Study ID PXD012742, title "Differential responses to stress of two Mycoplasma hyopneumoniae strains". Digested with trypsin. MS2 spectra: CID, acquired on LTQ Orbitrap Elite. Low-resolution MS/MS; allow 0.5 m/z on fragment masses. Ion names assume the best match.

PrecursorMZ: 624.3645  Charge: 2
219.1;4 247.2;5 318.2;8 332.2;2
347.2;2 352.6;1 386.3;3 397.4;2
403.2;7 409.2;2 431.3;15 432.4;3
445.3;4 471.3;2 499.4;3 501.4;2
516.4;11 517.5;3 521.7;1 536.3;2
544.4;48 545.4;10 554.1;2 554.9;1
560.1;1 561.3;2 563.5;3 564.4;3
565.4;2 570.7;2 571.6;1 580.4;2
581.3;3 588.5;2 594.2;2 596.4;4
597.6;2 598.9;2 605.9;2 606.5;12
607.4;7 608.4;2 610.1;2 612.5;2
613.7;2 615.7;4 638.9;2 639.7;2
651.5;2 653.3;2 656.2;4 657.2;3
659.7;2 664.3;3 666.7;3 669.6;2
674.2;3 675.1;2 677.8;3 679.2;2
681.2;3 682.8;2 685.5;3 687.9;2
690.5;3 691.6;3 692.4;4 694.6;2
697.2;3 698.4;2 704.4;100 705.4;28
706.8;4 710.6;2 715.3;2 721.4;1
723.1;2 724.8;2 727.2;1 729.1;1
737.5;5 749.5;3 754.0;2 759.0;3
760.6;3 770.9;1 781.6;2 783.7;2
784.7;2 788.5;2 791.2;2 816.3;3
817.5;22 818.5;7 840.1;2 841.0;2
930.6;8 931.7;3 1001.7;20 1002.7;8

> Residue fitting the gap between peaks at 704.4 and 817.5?
With a residue mass of 113.1, leucine or isoleucine (L/I) matches the gap of 113.1.

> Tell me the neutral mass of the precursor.
The value is 1246.714 Da, the product of (m/z − 1.00728) and 2.

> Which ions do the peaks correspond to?
347.2	y3 +GDR
704.4	y6 +PFI
817.5	y7 +L
1001.7	y9 +AL
247.2	b2 +FV
318.2	b3 +A
431.3	b4 +L
544.4	b5 +L
219.1	a2
403.2	a4
516.4	a5
760.6	a7
432.4	b4 13C
545.4	b5 13C
705.4	y6 13C
818.5	y7 13C
1002.7	y9 13C

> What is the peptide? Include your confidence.
FVALLPFIGDR
Reliability: 99%

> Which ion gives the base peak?
The annotation at m/z 704.4 is y6, which stands for the last 6 residues (PFIGDR), charge 1+.

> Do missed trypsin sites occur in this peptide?
No missed cleavages.